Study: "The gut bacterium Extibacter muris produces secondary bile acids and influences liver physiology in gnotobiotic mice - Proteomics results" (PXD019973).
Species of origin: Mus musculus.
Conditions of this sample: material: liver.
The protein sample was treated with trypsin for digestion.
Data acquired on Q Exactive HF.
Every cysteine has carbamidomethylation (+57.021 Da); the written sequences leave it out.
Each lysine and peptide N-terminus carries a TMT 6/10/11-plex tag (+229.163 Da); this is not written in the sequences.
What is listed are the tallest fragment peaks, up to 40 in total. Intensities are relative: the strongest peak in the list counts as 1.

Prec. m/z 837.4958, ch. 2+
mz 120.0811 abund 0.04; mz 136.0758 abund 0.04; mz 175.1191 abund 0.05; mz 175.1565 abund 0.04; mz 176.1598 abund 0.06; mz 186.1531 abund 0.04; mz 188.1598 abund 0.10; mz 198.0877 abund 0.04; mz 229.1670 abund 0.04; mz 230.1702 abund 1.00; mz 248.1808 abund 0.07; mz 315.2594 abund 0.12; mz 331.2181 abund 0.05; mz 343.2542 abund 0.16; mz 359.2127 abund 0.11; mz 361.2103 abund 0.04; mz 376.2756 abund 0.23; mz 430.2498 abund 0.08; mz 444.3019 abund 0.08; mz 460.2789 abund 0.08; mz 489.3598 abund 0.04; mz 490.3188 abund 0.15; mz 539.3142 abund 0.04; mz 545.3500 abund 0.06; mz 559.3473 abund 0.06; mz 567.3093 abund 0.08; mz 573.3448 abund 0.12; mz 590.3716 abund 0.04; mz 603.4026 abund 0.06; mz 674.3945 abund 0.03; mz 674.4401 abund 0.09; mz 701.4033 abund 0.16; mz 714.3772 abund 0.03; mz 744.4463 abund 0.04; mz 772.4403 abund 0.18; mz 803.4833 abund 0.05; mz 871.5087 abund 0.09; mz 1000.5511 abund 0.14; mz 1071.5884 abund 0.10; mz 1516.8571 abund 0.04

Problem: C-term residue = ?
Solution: That is lysine (K).

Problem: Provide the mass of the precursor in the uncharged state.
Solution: Taking the proton mass 1.00728 off the m/z and then multiplying by 2 gives 1672.977 Da.

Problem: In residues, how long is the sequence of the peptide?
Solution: 11 amino acid residues.

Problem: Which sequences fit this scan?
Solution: {"LTEQAVEAINK": "99%"}

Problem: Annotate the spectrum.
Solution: y1+ at 376.2756, y2+ at 490.3188, y3+ at 603.4026, y4+ at 674.4401, y5+ at 803.4833, b1+ at 343.2542, b2+ at 444.3019, b3+ at 573.3448, b4+ at 701.4033, b5+ at 772.4403, b6+ at 871.5087, b7+ at 1000.5511, b8+ at 1071.5884, a1+ at 315.2594, a3+ at 545.3500, a5+ at 744.4463, intact tag at 230.1702

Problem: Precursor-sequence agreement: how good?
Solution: +0.3 ppm, based on a calculated m/z of 837.4955.

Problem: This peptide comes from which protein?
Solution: Serine/threonine-protein phosphatase CPPED1 (Cpped1, Q8BFS6), residues 67 to 77.

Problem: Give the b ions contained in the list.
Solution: b1, b2, b3, b4, b5, b6, b7 and b8.